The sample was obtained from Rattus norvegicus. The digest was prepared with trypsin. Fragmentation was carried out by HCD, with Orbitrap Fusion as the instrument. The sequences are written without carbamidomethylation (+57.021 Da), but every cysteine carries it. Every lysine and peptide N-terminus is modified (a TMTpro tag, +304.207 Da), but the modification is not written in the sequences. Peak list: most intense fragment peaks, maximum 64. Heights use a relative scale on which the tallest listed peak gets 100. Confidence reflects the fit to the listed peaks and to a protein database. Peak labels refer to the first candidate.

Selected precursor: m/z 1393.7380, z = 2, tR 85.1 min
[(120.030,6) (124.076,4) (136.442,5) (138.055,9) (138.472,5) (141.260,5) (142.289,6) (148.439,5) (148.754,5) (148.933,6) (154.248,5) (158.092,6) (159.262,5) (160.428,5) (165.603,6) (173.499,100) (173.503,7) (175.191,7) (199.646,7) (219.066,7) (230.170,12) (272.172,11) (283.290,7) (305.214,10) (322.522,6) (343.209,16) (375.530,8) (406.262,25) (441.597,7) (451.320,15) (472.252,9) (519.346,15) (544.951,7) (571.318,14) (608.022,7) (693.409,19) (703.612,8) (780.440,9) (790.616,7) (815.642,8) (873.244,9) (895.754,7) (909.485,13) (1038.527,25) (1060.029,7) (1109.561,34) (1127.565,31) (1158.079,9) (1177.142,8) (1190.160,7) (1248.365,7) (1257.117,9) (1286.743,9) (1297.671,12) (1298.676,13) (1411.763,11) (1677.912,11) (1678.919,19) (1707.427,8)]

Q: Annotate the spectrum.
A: y2 +PR 272.172 | y3 +A 343.209 | y4 +E 472.252 | y5 +V 571.318 | y11 1127.565 | y13 +GL 1297.671 | y17 1677.912 | b1 +T 406.262 | b2 +L 519.346 | b4 +SS 693.409 | b5 +S 780.440 | b6 +E 909.485 | b7 +E 1038.527 | b8 +A 1109.561 | y1-NH3 158.092 | intact tag 305.214 | y13 iso1 1298.676 | y17 iso1 1678.919

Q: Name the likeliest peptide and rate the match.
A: {"TLSSSEEAPGLLGLPSTAAEVEAPR": 0.99}

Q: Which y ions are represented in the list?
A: y2, y3, y4, y5, y11, y13 and y17.

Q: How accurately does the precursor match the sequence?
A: Referenced to the computed m/z of 1393.7408, the error is -2.0 ppm.

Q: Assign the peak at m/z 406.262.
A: You are looking at b1 at m/z 406.262, which corresponds to the first residue (T), charge 1+.